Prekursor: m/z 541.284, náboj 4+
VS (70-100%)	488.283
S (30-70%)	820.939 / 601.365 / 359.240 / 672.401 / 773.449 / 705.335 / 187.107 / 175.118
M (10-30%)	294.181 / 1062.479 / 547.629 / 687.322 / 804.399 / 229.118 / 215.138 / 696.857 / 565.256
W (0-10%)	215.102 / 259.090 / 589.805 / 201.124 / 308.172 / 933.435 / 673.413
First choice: VAHFSYVEEIDVTALEALR
Posterior probability: 99%
Monoisotopic mass: 2161.1055 Da | Intensity explained: 76% | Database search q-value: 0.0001 | Stretches of unproven order: V1-H3, F4-Y6, I10-V12, A17-L18
Annotated peaks: 175.118 = y1 | 359.240 = y3 | 488.283 = y4 | 601.365 = y5 | 672.401 = y6 | 773.449 = y7 | 308.172 = b3 | 705.335 = b6 | 804.399 = b7 | 933.435 = b8 | 1062.479 = b9 | 687.322 = b6-H2O | 187.107 = internal DV-CO | 201.124 = internal VT | 215.102 = internal DV | 229.118 = internal VE | 259.090 = internal EE

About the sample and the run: Species: Pseudomonas putida KT2440. Experimental condition: strain: PaW85 (KT2440 isogenic); material: whole cells; genotype: truA deletion; medium: M9 glucose + casamino acids; time: mid-log phase. Protease: trypsin. Note that the instrument was LTQ Orbitrap XL.